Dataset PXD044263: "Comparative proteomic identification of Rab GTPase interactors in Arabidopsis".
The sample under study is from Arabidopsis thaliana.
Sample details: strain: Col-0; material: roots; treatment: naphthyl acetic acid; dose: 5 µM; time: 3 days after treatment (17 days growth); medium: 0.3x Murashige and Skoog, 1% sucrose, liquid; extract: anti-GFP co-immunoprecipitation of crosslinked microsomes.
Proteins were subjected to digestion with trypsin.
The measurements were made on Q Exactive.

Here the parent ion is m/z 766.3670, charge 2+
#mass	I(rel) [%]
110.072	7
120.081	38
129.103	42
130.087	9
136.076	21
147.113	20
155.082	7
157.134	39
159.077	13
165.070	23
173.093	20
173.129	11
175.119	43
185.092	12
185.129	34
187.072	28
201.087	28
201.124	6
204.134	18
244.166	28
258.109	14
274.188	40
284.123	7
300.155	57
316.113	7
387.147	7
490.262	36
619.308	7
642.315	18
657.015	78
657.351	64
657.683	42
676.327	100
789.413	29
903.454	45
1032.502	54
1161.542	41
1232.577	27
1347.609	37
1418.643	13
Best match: IADAEENLGESEVR
How sure: 99%
Other possibilities: none in contention
Modifications: none | Backbone bonds with an ion: 12 of 13 | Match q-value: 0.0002 | Organism: Arabidopsis thaliana | Precursor neutral mass: 1530.719 Da
Annotated peaks:
157.134,a2
159.077,internal-AD-CO
173.093,internal-AE-CO
175.119,y1
185.129,b2
187.072,internal-AD
201.087,internal-AE
258.109,internal-ADA
274.188,y2
300.155,b3
316.113,internal-DAE
490.262,y4
619.308,y5
676.327,y6
789.413,y7
903.454,y8
1032.502,y9
1161.542,y10
1232.577,y11
1347.609,y12
1418.643,y13